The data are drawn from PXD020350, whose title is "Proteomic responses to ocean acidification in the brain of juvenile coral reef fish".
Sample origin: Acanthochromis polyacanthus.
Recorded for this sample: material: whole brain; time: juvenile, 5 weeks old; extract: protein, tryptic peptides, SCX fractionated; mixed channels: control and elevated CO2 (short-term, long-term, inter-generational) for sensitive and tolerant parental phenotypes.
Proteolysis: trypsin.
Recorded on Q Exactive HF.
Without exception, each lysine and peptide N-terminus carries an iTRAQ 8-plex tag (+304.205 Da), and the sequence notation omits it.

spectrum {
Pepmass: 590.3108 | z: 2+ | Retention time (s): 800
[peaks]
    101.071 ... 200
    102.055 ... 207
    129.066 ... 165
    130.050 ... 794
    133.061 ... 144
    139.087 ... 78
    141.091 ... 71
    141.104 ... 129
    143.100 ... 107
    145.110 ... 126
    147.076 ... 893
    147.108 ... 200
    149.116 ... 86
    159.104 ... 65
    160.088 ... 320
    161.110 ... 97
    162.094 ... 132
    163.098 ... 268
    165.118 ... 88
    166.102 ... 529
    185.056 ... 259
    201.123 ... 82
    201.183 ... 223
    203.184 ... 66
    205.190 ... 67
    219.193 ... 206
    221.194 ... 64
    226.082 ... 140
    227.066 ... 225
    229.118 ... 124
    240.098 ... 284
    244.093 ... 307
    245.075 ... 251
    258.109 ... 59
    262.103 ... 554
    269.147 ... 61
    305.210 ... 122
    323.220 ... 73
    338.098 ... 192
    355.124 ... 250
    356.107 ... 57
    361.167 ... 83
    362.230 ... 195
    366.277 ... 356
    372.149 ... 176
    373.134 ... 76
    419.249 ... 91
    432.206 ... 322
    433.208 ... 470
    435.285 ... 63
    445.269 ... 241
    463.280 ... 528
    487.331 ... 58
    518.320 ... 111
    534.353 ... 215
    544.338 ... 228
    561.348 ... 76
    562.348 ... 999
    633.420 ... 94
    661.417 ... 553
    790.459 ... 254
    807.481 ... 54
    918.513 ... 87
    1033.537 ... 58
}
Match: GTVVEQDQ, almost certain, 99%
Molecular formula: C42[13C]7H82N13[15N]O19
Theoretical neutral mass: 1178.6086 Da
Precursor error: -1.3 ppm
Explained intensity: 57%
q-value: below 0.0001
Residues whose order the peaks leave open: none
Assigned peaks:
m/z 147.076: y1
m/z 262.103: y2
m/z 362.230: b1
m/z 463.280: b2
m/z 562.348: b3
m/z 661.417: b4
m/z 790.459: b5
m/z 918.513: b6
m/z 1033.537: b7
m/z 129.066: y1-H2O
m/z 130.050: y1-NH3
m/z 244.093: y2-H2O
m/z 245.075: y2-NH3
m/z 372.149: y3-H2O
m/z 373.134: y3-NH3
m/z 445.269: b2-H2O
m/z 544.338: b3-H2O
m/z 435.285: a2
m/z 534.353: a3
m/z 633.420: a4
m/z 201.123: internal-TV
m/z 229.118: internal-VE
m/z 240.098: internal-EQ-H2O
m/z 258.109: internal-EQ
m/z 101.071: imm(Q)
m/z 102.055: imm(E)
m/z 305.210: tag ion